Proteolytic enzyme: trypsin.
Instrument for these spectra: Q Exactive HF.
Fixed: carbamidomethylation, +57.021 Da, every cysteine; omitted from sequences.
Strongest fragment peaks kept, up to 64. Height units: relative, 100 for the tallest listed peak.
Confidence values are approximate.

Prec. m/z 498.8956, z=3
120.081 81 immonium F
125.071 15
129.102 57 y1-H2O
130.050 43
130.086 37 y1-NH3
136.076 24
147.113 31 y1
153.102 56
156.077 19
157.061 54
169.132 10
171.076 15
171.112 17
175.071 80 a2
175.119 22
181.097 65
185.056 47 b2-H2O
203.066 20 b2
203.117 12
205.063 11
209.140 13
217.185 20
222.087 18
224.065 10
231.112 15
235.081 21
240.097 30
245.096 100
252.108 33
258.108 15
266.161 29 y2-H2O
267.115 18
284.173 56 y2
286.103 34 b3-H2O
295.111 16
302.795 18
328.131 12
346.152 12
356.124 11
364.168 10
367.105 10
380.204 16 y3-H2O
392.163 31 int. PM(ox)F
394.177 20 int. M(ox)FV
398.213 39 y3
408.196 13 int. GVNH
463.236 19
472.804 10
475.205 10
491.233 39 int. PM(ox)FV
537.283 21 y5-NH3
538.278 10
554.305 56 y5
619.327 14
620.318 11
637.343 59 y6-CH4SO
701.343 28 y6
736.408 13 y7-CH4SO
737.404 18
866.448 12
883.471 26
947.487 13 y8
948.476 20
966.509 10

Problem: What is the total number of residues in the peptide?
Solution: Peptide length = 13 residues.

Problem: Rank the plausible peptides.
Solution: DSTPM(ox)FVM(ox)GVNHK
Assignment confidence: almost certain, 99%

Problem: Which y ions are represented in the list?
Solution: y1, y2, y3, y5, y6 and y8.

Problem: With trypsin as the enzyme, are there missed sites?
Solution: It has none.

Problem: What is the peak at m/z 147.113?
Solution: m/z: 147.113 | Ion: y1 | Description: the last residue (K), charge 1+